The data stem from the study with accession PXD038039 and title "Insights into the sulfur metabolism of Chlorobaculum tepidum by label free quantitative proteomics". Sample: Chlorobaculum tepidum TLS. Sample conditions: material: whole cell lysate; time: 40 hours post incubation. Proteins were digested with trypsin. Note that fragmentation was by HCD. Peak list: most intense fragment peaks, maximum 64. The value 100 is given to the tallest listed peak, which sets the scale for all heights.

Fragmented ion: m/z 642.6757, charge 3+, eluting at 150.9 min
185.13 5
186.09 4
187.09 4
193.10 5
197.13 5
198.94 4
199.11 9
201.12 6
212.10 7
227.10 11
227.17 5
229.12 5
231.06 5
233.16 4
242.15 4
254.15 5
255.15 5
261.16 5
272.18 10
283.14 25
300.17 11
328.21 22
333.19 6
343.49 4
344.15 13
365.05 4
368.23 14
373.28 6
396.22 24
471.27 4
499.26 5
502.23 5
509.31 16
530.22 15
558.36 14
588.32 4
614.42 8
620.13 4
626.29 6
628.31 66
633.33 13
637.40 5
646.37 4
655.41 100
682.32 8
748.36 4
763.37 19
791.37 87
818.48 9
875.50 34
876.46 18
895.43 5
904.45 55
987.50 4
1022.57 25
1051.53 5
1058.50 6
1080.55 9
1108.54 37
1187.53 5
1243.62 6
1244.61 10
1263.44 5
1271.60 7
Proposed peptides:
1) RENVEYIFGYPGGALLK (0.99)
PTMs: none
Chemical formula: C90H136N22O25
Mass error: +0.3 ppm
Intensity explained: 74%
Bond coverage: 9 of 16
From protein: Acetolactate synthase (ilvB, Q8KER5)
Protein positions: 20-36
Measured neutral mass: 1925.005 Da
Stretches of unproven order: R1-V4, G12-A14, L15-K17
Identified fragments:
185.13 5 int(AL)
186.09 4 int(GGA)
187.09 4 unknown
193.10 5 unknown
197.13 5 unknown
198.94 4 unknown
199.11 9 unknown
201.12 6 int(VE-28)
212.10 7 int(PGG)
227.10 11 unknown
227.17 5 int(LL)
229.12 5 int(VE)
231.06 5 unknown
233.16 4 int(IF-28)
242.15 4 int(GAL)
254.15 5 unknown
255.15 5 unknown
261.16 5 int(IF)
272.18 10 unknown
283.14 25 int(PGGA)
300.17 11 unknown
328.21 22 y7^2+
333.19 6 unknown
343.49 4 unknown
344.15 13 unknown
365.05 4 unknown
368.23 14 unknown
373.28 6 y3
396.22 24 int(PGGAL)
471.27 4 a4
499.26 5 b4
502.23 5 unknown
509.31 16 int(PGGALL)
530.22 15 unknown
558.36 14 y6
588.32 4 unknown
614.42 8 unknown
620.13 4 unknown
626.29 6 unknown
628.31 66 b5
633.33 13 unknown
637.40 5 unknown
646.37 4 unknown
655.41 100 y7
682.32 8 unknown
748.36 4 unknown
763.37 19 a6
791.37 87 b6
818.48 9 y8
875.50 34 y9
876.46 18 y16-18^2+
895.43 5 unknown
904.45 55 b7
987.50 4 unknown
1022.57 25 y10
1051.53 5 b8
1058.50 6 unknown
1080.55 9 a9
1108.54 37 b9
1187.53 5 unknown
1243.62 6 a10
1244.61 10 unknown
1263.44 5 unknown
1271.60 7 b10